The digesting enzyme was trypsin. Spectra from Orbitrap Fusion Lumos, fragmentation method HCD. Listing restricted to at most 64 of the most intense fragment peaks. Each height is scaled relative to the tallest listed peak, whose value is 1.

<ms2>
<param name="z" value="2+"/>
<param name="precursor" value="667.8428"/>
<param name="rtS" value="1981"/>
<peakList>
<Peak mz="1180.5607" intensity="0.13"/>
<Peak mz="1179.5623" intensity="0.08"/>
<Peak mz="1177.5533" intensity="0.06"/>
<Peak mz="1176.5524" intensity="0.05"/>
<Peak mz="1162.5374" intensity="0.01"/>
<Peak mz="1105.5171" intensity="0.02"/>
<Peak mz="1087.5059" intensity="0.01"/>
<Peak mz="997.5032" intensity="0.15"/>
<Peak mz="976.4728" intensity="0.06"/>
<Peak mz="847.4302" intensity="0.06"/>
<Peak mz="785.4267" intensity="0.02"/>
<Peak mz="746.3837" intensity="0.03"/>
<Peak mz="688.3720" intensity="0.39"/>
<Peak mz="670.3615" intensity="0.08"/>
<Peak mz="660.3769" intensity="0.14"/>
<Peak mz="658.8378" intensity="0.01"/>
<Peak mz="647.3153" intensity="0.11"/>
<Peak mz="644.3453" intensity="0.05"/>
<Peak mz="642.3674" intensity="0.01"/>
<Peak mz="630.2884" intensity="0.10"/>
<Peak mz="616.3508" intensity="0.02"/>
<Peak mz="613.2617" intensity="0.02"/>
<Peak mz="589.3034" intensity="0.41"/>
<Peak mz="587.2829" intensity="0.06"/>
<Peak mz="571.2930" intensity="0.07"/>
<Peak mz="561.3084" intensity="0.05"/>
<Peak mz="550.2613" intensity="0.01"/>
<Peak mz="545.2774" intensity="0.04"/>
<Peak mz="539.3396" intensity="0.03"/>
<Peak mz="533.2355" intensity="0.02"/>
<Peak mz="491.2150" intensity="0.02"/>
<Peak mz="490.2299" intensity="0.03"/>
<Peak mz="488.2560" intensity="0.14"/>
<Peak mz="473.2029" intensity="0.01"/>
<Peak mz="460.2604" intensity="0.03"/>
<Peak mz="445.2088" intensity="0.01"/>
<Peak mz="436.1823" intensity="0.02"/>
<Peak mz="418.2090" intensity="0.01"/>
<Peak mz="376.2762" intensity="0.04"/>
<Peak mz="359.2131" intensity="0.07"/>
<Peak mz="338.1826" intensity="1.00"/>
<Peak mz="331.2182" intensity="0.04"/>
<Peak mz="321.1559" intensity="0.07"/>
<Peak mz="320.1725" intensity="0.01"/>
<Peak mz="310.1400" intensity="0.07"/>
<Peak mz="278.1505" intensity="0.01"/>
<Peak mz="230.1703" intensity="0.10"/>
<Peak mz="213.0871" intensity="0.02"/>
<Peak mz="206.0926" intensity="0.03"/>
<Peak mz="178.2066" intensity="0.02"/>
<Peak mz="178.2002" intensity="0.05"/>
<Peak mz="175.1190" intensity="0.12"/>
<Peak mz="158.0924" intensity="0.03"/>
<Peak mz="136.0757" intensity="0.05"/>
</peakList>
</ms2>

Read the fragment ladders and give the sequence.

A precursor at m/z 667.8428 with charge 2+ means a neutral mass of 1333.671 Da.

y series from the C-terminal end, starting value H2O + H+ (19.018):
y1 175.1190: +156.1012 = R
y2 338.1826: +163.0636 = Y
y4 550.2613: +212.0787 = a gap that could be D + P
y5 647.3153: +97.0540 = P
y6 746.3837: +99.0684 = V
y7 847.4302: +101.0465 = T
y8 976.4728: +129.0426 = E
Last y -> MH+ (whole peptide): 358.21 = E with the terminal +229.16

In the b series, reading runs from the N-terminus and begins at a proton (1.007):
b1 359.2131: +358.2058 = E with the terminal +229.16
b2 488.2560: +129.0429 = E
b3 589.3034: +101.0474 = T
b4 688.3720: +99.0686 = V
b5 785.4267: +97.0547 = P
b7 997.5032: +212.0765 = a gap that could be D + P
Delta (MH+ - H2O - last b): 319.16 = a gap that could be R + Y

Combined: (tmt)-EETVP{212.0765}YR. These steps give only the mass of each gap.

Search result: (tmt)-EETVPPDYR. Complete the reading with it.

- PD: calculated 212.080, observed 212.0765
Calculated mass 1333.672 Da; observed 1333.671 Da.

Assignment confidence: 99%
Marked peaks:
175.1190 → y1 +R
338.1826 → y2 +Y
550.2613 → y4 +PD
647.3153 → y5 +P
746.3837 → y6 +V
847.4302 → y7 +T
976.4728 → y8 +E
359.2131 → b1 +(tmt)-E
488.2560 → b2 +E
589.3034 → b3 +T
688.3720 → b4 +V
785.4267 → b5 +P
997.5032 → b7 +PD
158.0924 → y1-NH3
320.1725 → y2-H2O
321.1559 → y2-NH3
436.1823 → y3-NH3
533.2355 → y4-NH3
630.2884 → y5-NH3
571.2930 → b3-H2O
670.3615 → b4-H2O
331.2182 → a1
460.2604 → a2
561.3084 → a3
660.3769 → a4
658.8378 → parent-H2O++
213.0871 → internal PD
310.1400 → internal PPD
473.2029 → internal PPDY
136.0757 → imm(Y)
230.1703 → tag ion